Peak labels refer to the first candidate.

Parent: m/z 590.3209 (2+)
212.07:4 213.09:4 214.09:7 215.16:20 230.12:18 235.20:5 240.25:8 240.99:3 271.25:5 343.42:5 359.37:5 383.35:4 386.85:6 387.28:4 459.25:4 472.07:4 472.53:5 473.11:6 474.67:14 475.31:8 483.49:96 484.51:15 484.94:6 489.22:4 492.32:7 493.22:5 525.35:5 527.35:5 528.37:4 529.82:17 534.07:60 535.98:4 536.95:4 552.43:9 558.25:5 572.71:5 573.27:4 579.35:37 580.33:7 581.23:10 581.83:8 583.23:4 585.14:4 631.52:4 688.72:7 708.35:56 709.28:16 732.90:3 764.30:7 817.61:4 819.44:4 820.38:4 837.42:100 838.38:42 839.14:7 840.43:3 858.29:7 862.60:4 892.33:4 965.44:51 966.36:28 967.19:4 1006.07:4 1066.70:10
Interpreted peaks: {"y4": 492.32, "y5 +S": 579.35, "y6 +E": 708.35, "y7 +E": 837.42, "y8 +K": 965.44, "y8^2+": 483.49, "y9 +T": 1066.70, "y9^2+": 534.07, "b2 +LT": 215.16, "y2-NH3": 271.25, "y4-NH3": 475.31, "y7-H2O": 819.44, "y7-NH3": 820.38, "b5-H2O": 583.23, "prec-H2O^2+": 581.23, "y5 iso1": 580.33, "y6 iso1": 709.28, "y7 iso1": 838.38, "y8 iso1": 966.36}
Candidate: LTKEESGFLR
Posterior probability: 99%
Theoretical neutral mass: 1178.6295 Da
Matched intensity: 68%
Neutral mass: 1178.627 Da
Peptide ends: one end was not made by the enzyme

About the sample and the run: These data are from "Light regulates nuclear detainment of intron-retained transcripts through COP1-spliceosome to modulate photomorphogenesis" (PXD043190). Species: Arabidopsis thaliana. Conditions of this sample: genotype: DCS6 overexpression (YFP tag); treatment: immunoprecipitation bait DCS6 (YFP tag). Digested with trypsin. Which instrument and fragmentation? Orbitrap Fusion and HCD. Fragments were measured at unit resolution, so match them within 0.5 m/z.